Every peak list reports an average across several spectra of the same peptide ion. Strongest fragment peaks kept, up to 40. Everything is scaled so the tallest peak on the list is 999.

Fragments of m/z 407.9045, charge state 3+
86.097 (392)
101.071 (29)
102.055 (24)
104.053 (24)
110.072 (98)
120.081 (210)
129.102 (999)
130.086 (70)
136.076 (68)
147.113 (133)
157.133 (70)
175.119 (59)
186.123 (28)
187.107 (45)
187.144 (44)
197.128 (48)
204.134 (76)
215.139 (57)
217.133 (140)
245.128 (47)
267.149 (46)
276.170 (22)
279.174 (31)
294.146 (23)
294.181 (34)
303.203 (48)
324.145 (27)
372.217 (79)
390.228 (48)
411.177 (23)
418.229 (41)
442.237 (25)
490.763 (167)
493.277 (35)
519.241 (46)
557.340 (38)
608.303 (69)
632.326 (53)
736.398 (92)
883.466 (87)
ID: IKPFKN[+0.9840]QAFK
Reliability: very high, 99%
Other candidates: nothing close
Mods: deamidation on N6
Monoisotopic mass: 1220.6917 Da
Intensity explained: 64%
Protein: Alkyl hydroperoxide reductase C (ahpC, P0AE08)
Location: 8-17
Organism: Escherichia coli
Assigned peaks:
y1+	147.113
y2+	294.181
y4+	493.277
y5+	608.303
y6+	736.398
y7+	883.466
y7++	442.237
y8++	490.763
y1-H2O+	129.102
y1-NH3+	130.086
y2-H2O+	276.170
L/I immonium	86.097
Q immonium	101.071
F immonium	120.081

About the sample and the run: Taxon: Escherichia coli. The peptide ions were fragmented by HCD.